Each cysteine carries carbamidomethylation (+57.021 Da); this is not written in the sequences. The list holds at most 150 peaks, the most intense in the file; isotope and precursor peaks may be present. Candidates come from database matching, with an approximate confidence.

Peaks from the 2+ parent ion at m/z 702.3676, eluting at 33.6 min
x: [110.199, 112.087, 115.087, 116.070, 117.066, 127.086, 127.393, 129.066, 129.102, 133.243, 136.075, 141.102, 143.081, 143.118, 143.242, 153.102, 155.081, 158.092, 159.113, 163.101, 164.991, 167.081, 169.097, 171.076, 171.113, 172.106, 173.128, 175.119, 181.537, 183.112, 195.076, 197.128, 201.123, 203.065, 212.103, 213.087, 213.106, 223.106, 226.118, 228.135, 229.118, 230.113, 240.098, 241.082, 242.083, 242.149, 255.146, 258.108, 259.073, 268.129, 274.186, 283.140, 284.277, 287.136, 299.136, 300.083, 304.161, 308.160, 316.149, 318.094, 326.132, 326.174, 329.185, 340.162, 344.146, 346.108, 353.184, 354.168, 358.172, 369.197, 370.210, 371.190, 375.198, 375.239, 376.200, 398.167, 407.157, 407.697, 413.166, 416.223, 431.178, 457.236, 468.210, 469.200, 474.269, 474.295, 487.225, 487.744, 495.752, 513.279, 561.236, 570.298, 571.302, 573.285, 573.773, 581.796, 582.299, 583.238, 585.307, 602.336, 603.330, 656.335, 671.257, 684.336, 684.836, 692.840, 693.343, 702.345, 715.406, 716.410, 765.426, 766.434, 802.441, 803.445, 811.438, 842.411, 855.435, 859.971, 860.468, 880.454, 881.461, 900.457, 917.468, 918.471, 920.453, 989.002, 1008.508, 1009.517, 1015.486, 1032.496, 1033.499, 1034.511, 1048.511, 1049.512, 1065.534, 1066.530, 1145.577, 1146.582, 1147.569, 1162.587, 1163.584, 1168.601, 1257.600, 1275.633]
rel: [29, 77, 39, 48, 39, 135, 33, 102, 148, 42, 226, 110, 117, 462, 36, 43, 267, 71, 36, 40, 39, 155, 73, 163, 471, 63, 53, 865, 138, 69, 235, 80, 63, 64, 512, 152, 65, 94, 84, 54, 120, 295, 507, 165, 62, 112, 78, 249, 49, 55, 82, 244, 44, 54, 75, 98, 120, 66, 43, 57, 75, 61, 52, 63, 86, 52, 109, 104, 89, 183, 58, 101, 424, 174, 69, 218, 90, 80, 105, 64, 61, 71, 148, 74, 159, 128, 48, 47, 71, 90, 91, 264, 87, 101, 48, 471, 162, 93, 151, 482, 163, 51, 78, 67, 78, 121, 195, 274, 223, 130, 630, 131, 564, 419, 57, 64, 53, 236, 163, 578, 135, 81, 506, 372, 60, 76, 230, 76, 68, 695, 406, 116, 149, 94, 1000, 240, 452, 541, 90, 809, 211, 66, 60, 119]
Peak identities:
175.12: y1 +R
274.19: y2 +V
375.24: y3 +T
765.43: y6 +YQV
880.45: y7 +D
1008.51: y8 +Q
1065.53: y9 +G
1162.59: y10 +P
581.80: y10(2+)
171.11: b2 +GL
242.15: b3 +A
158.09: y1-NH3
495.75: y8-H2O(2+)
1048.51: y9-NH3
573.29: y10-NH3(2+)
153.10: b2-H2O
143.12: a2
226.12: internal APG
283.14: internal PGQ
398.17: internal PGQD
407.16: internal QDY
112.09: imm. R-NH3
136.08: imm. Y
582.30: y10(2+) isotope
766.43: y6 isotope
881.46: y7 isotope
1009.52: y8 isotope
1049.51: y9-NH3 isotope
1066.53: y9 isotope
1163.58: y10 isotope
Top candidate: GLAPGQDYQVTVR [confident]
Modified residues: none
Formula: C61H98N18O20
Mass error: +0.1 ppm
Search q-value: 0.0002

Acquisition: Taxon: Mus musculus. The sample: material: liver extracellular matrix scaffold; genotype: wild type (Mfap2+/+ littermate); treatment: carbon tetrachloride (CCl4) injection; time: 8 weeks of CCl4; extract: decellularized insoluble matrix, in-solution digest. The proteins were cleaved with trypsin. Spectra were acquired by HCD fragmentation; the instrument was LTQ Orbitrap Elite.